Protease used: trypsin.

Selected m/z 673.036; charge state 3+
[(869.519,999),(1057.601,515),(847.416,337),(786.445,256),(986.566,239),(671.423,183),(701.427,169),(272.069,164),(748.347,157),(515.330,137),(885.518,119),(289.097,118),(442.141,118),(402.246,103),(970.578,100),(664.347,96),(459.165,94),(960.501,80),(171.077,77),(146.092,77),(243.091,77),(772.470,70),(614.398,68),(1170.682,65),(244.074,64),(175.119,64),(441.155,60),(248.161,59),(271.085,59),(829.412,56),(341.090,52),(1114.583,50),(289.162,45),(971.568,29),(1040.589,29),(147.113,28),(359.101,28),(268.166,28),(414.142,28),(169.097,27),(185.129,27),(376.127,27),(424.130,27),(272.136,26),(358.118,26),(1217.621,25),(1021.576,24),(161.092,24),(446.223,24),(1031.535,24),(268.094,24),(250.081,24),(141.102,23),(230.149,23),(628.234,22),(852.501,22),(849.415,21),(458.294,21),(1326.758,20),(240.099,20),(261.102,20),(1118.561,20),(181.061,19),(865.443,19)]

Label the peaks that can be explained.
147.113: y1+, 248.161: y2+, 458.294: y4+, 614.398: y5+, 671.423: y6+, 786.445: y7+, 885.518: y8+, 986.566: y9+, 1057.601: y10+, 1170.682: y11+, 1326.758: y13+, 230.149: b2+, 446.223: b4+, 748.347: b8+, 847.416: b9+, 960.501: b10+, 1031.535: b11+, 829.412: b9-H2O+, 1114.583: b12-H2O+, 185.129: internal LA

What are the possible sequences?
KTTDSSAGVLATVDGRPITK 0.99

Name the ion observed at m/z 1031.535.
m/z 1031.535 represents b11+, namely the first 11 residues (KTTDSSAGVLA), charge 1+.

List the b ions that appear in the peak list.
b2, b4, b8, b9, b10 and b11.